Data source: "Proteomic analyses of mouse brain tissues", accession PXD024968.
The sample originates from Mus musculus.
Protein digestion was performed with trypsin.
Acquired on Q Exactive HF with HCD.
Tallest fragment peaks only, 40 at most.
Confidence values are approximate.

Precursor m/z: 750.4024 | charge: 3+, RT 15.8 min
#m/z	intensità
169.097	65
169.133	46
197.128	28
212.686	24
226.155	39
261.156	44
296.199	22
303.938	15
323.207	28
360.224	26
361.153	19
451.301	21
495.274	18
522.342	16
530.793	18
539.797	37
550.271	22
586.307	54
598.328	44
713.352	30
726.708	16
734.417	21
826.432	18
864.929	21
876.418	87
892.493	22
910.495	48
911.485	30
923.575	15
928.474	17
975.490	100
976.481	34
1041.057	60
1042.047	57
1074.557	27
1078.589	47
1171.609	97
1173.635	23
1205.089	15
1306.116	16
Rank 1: APPKKPDSKEPVVYDTHVNK
Reliability: very strong, 99%
PTMs: none
Calculated monoisotopic mass: 2248.1852 Da
Backbone bonds with an ion: 12 of 19
Protein match: Titin (Ttn, A2ASS6)
Residues: 17942-17961
Taxon: Mus musculus
Residues the ladder does not order: A1-P2, P3-K4, P6-D7, S8-E10, T16-H17, N19-K20
Peak assignments: y2 +NK 261.156, y3 +V 360.224, y5 +TH 598.328, y6 +D 713.352, y7 +Y 876.418, y8 +V 975.490, y9 +V 1074.557, y10 +P 1171.609, y10++ 586.307, y16++ 928.474, y18++ +PK 1041.057, b2 +AP 169.097, b5 +PKK 522.342, b7 +PD 734.417, b10 +SKE 1078.589, b10++ 539.797, b15++ 826.432, b10-H2O++ 530.793, int PV-CO 169.133, int PV 197.128, int PK 226.155, int PVV 296.199, int PPK 323.207, int PPKK 451.301